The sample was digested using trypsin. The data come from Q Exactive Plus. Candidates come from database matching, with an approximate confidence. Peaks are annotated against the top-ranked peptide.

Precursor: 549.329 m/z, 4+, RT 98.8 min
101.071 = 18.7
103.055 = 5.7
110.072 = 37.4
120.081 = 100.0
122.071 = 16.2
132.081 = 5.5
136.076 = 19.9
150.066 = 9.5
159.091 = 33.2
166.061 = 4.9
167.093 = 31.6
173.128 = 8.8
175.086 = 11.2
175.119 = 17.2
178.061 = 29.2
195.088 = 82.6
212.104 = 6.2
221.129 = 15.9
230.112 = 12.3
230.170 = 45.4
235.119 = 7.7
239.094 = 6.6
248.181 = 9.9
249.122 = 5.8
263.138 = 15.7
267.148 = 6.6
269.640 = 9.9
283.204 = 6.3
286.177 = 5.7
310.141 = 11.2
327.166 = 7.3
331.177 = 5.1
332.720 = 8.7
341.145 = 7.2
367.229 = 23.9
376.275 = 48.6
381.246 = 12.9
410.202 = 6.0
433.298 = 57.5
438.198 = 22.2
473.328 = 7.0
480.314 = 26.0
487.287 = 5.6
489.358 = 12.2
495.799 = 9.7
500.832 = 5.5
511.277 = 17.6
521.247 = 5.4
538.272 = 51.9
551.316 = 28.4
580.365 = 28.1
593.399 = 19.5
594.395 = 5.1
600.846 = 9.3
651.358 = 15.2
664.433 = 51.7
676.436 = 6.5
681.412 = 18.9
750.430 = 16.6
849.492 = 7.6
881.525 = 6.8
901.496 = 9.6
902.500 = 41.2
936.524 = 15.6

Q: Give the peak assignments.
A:
ion	m/z
Q immonium	101.07
H immonium	110.07
F immonium	120.08
int TF-CO	221.13
whole tag	230.17
int TF	249.12
int PPD	310.14
b4 2+	332.72
int PDQ	341.15
b1	367.23
y1	376.28
b5 2+	381.25
y2	433.30
int PPDQ	438.20
b2	480.31
b7 2+	487.29
b8 2+	551.32
y3	580.37
b3	593.40
b9 2+	600.85
b4	664.43
y4	681.41
y14-NH3 2+	849.49
y6	881.53

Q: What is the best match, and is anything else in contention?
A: (+229.16)-HIIAPPDQVISLTFGK(+229.16) (very strong, 99%)

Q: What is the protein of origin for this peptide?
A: Procollagen C-endopeptidase enhancer (PCOLCE, A0A8C0YXT5), residues 214 to 229.

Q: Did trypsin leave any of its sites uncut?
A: Count: 0.

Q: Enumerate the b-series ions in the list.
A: b1, b2, b3, b4, b5, b7, b8 and b9.